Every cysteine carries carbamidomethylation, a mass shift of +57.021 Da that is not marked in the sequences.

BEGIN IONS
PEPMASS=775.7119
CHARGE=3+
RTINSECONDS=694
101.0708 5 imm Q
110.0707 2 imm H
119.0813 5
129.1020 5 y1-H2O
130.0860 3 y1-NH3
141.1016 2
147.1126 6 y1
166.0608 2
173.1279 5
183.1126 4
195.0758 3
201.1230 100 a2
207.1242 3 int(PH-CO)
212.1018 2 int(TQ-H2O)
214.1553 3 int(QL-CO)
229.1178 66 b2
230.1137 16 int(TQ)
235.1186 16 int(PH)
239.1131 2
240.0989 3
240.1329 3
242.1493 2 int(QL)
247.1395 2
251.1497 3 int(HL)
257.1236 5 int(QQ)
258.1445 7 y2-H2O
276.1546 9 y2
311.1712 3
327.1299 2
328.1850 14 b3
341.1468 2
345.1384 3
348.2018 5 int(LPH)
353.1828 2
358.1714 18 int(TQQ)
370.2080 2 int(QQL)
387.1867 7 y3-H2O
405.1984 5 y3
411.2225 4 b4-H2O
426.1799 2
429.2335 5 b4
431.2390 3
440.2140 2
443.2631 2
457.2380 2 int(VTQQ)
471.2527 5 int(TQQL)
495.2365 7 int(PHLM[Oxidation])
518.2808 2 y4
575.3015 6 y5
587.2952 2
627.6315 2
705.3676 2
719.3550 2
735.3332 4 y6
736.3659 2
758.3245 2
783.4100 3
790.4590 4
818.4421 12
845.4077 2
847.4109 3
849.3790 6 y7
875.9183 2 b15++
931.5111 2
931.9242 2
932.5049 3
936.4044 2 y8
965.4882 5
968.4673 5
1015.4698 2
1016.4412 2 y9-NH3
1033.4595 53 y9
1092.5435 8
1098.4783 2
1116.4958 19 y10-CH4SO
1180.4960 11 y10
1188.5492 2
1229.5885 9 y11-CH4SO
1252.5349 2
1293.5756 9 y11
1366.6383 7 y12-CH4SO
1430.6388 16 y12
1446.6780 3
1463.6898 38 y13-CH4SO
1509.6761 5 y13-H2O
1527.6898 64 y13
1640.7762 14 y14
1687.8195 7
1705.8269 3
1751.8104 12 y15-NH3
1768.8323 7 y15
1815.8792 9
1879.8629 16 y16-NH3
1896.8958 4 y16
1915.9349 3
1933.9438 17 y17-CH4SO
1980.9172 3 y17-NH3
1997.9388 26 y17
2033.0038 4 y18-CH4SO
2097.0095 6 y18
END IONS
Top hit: DLVTQQLPHLM[Oxidation]PSNCGLEEK - very strong
PTMs: oxidation on M11 | Calculated monoisotopic mass: 2324.1141 Da | Intensity explained: 83% | Neutral mass: 2324.114 Da | Order not shown by the fragments: D1-L2

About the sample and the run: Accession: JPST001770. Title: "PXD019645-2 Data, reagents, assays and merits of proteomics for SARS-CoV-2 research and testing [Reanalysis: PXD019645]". enzyme=trypsin. Acquired on Orbitrap Fusion Lumos.